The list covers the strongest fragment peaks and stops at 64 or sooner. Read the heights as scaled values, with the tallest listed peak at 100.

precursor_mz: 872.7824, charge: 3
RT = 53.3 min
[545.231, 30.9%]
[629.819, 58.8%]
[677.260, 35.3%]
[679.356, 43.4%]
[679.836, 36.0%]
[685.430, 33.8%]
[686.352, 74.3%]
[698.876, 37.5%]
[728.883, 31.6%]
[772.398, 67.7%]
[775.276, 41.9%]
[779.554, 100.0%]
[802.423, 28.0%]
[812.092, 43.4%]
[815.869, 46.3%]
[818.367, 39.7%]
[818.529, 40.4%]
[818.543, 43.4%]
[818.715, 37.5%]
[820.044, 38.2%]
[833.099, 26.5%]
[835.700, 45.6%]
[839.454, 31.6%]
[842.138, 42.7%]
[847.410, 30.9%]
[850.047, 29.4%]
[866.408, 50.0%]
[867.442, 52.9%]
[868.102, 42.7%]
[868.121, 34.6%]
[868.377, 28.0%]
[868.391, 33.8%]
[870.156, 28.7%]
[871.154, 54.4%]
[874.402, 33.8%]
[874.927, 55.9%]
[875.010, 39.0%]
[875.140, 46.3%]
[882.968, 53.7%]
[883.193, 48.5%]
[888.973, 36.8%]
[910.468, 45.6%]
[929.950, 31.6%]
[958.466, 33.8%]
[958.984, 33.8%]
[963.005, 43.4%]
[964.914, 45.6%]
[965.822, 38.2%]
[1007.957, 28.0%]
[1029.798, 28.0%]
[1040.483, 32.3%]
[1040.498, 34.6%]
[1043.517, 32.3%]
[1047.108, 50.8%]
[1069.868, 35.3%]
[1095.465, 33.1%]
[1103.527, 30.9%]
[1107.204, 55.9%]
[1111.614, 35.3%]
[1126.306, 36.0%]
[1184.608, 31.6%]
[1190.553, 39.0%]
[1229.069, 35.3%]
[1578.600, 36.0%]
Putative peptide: VYREHPIFSEVVSDQEAVAALEK, probability 0.90
Theoretical neutral mass: 2615.3231 Da
Share of listed intensity explained: 10%
Bonds covered: 6 of 22
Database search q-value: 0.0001
Precursor neutral mass: 2615.325 Da
Order not shown by the fragments: V1-E10, D14-E16, A17-V18, A19-K23
Peak annotations: {"629.819": "b10++", "679.356": "b11++", "728.883": "b12++", "772.398": "b13++", "958.466": "b16++", "1043.517": "b18++"}

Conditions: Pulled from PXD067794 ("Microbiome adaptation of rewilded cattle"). Source species: Bos taurus. Sample conditions: material: feces; setting: rewilded free-ranging herd, forest and coastal foraging; extract: microbial cell protein, in-gel tryptic digest. The proteins had been digested by trypsin. The spectra were recorded on timsTOF Pro.